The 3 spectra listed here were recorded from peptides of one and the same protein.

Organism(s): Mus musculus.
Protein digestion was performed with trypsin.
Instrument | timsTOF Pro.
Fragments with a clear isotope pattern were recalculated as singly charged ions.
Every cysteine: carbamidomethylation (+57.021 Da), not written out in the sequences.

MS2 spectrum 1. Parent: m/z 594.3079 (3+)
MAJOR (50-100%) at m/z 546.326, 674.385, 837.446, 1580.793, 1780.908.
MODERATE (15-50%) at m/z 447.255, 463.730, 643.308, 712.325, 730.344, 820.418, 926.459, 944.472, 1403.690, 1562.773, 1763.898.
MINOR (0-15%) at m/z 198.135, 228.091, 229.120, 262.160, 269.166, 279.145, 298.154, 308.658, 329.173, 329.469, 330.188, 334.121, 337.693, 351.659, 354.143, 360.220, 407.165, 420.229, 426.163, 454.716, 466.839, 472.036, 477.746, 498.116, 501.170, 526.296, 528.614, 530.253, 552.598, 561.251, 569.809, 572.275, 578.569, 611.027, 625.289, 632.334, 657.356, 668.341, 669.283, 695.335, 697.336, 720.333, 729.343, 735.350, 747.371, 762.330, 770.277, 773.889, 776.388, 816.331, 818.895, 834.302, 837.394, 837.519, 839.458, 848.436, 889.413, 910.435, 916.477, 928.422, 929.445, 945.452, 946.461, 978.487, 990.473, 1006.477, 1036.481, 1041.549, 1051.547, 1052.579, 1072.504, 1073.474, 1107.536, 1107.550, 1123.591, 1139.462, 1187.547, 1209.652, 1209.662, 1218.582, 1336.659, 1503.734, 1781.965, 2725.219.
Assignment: TVQNEASK(hib)YQVSVNK (very likely)
Marked peaks: 360.220 (y3), 447.255 (y4), 546.326 (y5), 674.385 (y6), 337.693 (y6^2+), 837.446 (y7), 526.296 (y8^2+), 569.809 (y9^2+), 1209.652 (y10), 1580.793 (y13), 572.275 (b5), 643.308 (b6), 730.344 (b7), 944.472 (b8), 1107.536 (b9), 657.356 (y6-17), 820.418 (y7-17), 1562.773 (y13-18), 625.289 (b6-18), 712.325 (b7-18), 926.459 (b8-18), 463.730 (b8-18^2+), 1218.582 (b10-17), 1403.690 (b12-18), 1503.734 (b13-17), 916.477 (a8), 1780.908 (precursor)

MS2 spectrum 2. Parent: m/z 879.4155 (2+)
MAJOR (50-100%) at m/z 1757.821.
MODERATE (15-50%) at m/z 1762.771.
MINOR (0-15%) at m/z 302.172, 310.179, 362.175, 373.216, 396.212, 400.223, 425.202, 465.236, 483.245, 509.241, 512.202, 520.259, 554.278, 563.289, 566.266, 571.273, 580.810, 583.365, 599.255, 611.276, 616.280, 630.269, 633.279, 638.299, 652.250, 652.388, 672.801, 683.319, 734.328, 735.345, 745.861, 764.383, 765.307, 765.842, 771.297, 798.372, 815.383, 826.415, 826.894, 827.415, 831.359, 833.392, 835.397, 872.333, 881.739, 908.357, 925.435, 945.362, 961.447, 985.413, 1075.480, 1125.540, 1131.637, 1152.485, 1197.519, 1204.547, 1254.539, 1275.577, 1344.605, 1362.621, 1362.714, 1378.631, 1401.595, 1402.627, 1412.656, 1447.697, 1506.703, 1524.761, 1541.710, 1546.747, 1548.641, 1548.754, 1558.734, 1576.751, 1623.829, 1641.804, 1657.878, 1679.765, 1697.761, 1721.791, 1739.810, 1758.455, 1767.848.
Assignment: AHYGGFTVQNEASK(hib)Y (very likely)
Marked peaks: 396.212 (y2), 483.245 (y3), 554.278 (y4), 683.319 (y5), 925.435 (y7), 1125.540 (y9), 633.279 (b6), 734.328 (b7), 833.392 (b8), 961.447 (b9), 1075.480 (b10), 1204.547 (b11), 1275.577 (b12), 638.299 (b12^2+), 1362.621 (b13), 1576.751 (b14), 465.236 (y3-18), 815.383 (b8-18), 1344.605 (b13-18), 672.801 (b13-18^2+), 1558.734 (b14-18), 1548.754 (a14), 1757.821 (precursor)

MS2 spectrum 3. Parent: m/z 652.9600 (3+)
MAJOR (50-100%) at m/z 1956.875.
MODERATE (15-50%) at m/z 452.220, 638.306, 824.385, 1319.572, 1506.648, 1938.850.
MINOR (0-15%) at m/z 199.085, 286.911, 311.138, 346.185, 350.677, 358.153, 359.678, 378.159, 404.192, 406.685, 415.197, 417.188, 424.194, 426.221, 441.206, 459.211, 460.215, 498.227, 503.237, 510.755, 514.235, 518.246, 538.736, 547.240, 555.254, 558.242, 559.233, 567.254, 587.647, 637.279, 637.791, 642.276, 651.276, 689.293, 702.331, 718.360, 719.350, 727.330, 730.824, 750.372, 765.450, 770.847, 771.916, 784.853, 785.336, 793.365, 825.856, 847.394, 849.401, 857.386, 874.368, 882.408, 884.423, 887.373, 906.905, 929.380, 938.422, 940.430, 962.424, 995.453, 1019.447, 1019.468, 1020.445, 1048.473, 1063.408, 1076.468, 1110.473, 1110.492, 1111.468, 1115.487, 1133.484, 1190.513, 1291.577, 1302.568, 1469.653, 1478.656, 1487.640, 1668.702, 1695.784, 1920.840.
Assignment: KQCSK(hib)EDGGGWWYNR (very likely)
Marked peaks: 452.220 (y3), 638.306 (y4), 824.385 (y5), 441.206 (y6^2+), 938.422 (y7), 995.453 (y8), 498.227 (y8^2+), 1110.473 (y9), 727.330 (y11^2+), 770.847 (y12^2+), 514.235 (y12^3+), 417.188 (b3), 718.360 (b5), 359.678 (b5^2+), 847.394 (b6), 962.424 (b7), 1019.447 (b8), 1076.468 (b9), 538.736 (b9^2+), 1133.484 (b10), 567.254 (b10^2+), 1319.572 (b11), 1668.702 (b13), 311.138 (y4-17^2+), 350.677 (b5-18^2+), 415.197 (b6-18^2+), 1115.487 (b10-18), 558.242 (b10-18^2+), 1302.568 (b11-17), 651.276 (b11-18^2+), 1487.640 (b12-18), 825.856 (b13-18^2+), 1048.473 (a9), 1291.577 (a11), 1956.875 (precursor), 358.153 (int. GGGW), 459.211 (int. K(hib)ED), 1020.445 (b8 M+1), 1111.468 (y9 M+1)

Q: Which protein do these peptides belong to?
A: Fibrinogen beta chain (Fgb, Q8K0E8).

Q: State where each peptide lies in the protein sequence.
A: AHYGGFTVQNEASKY (344-358), TVQNEASKYQVSVNK (350-364), KQCSKEDGGGWWYNR (412-426).

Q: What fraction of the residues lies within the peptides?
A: 7% coverage, from 36 of 481 residues.